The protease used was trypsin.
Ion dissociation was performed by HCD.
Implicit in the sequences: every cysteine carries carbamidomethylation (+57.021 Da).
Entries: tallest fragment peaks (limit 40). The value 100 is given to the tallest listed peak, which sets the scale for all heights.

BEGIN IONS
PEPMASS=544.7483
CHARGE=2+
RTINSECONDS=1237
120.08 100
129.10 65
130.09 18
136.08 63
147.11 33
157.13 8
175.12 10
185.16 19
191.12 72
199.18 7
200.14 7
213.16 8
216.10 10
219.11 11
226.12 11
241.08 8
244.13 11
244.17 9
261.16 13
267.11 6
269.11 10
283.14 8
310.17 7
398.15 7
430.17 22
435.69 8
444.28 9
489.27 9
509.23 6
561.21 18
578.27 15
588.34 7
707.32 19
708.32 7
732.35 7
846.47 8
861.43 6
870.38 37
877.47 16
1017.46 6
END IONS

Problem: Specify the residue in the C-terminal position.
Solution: K, that is, lysine.

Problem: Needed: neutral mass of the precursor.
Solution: First m/z − 1.00728, then × 2: 1087.482 Da.

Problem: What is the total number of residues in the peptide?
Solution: 8 amino acid residues.

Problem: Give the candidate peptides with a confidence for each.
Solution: AFYEHMYK
Posterior probability: 0.99
Other candidates: -

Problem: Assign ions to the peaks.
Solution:
147.11: y_1
310.17: y_2
578.27: y_4
707.32: y_5
870.38: y_6
435.69: y_6^2
1017.46: y_7
509.23: y_7^2
219.11: b_2
129.10: y_1-H2O
130.09: y_1-NH3
191.12: a_2
269.11: internal HM
398.15: internal EHM
430.17: internal YEH
561.21: internal YEHM
120.08: immonium F
136.08: immonium Y

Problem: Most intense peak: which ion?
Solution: Ion: immonium F. m/z: 120.08. Corresponds to the immonium ion of phenylalanine.